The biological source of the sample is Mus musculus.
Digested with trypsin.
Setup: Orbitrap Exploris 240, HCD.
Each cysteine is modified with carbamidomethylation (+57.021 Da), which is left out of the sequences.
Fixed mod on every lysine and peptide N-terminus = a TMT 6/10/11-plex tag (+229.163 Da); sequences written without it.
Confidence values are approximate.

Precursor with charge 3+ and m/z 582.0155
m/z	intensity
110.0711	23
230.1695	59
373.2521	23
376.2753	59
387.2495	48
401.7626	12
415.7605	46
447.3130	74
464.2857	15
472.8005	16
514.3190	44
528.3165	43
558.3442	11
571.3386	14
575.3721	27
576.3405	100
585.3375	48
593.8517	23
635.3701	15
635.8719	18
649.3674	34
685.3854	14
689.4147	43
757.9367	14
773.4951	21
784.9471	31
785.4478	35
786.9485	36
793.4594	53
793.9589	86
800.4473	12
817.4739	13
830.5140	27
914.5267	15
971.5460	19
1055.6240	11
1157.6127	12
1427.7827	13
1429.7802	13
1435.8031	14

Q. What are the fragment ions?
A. intact tag = 230.17; y1 = 376.28; b3²⁺ = 387.25; b4²⁺ = 415.76; y2 = 447.31; b5²⁺ = 464.29; b6²⁺ = 528.32; y3-NH3 = 558.34; y3 = 575.37; precursor-NH3³⁺ = 576.34; b7²⁺ = 585.34; b8²⁺ = 649.37; y4 = 689.41; b3 = 773.50; y5-NH3 = 800.45; y5 = 817.47; b4 = 830.51; y6 = 914.53; y7 = 971.55; b6 = 1055.62; y9 = 1157.61

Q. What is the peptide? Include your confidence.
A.
- KGEGPQNQAK (prob. 99%)

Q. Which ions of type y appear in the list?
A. y1, y2, y3, y4, y5, y6, y7 and y9.

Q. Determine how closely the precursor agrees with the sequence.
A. That is an error of -0.1 ppm, since the calculated m/z is 582.0155.

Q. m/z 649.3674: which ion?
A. m/z 649.3674 is assigned as b8²⁺, that is, the first 8 residues (KGEGPQNQ), charge 2+.

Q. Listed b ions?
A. b3, b4, b5, b6, b7 and b8.